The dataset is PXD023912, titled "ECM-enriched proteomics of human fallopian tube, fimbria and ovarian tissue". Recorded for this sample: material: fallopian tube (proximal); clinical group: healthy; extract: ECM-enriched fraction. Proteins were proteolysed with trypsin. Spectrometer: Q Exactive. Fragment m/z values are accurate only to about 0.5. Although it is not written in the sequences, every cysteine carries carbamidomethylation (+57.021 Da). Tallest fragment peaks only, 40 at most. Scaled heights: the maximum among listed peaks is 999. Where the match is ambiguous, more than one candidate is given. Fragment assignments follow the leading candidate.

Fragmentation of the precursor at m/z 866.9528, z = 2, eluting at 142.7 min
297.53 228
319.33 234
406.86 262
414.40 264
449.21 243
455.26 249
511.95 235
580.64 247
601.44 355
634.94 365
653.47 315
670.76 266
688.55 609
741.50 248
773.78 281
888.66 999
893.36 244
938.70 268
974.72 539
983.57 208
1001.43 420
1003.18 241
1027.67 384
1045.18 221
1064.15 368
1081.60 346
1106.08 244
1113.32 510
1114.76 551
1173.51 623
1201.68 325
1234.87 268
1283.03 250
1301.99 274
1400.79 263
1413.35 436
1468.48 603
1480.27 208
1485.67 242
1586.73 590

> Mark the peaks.
319.33: y_3 +ATK, 688.55: y_6 +QQL, 888.66: y_8 +EA, 1001.43: y_9 +L, 1114.76: y_10 +L, 1201.68: y_11 +S, 974.72: b_9, 1173.51: b_11 +AQ, 1485.67: b_14 +QLA, 1586.73: b_15 +T, 414.40: y_4-H2O, 741.50: y_7-H2O, 983.57: y_9-H2O, 1400.79: y_13-NH3, 1027.67: b_10-H2O, 601.44: y_11²⁺ or b_6-H2O

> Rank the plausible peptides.
* DSLESSLLEAQQLATK | firm

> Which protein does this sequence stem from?
Ciliary rootlet coiled-coil protein 2 (CROCC2, H7BZ55), residues 792 to 807.

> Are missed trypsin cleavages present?
No, none.

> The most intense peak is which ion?
The signal at m/z 888.66 is annotated y_8: the last 8 residues (EAQQLATK), charge 1+.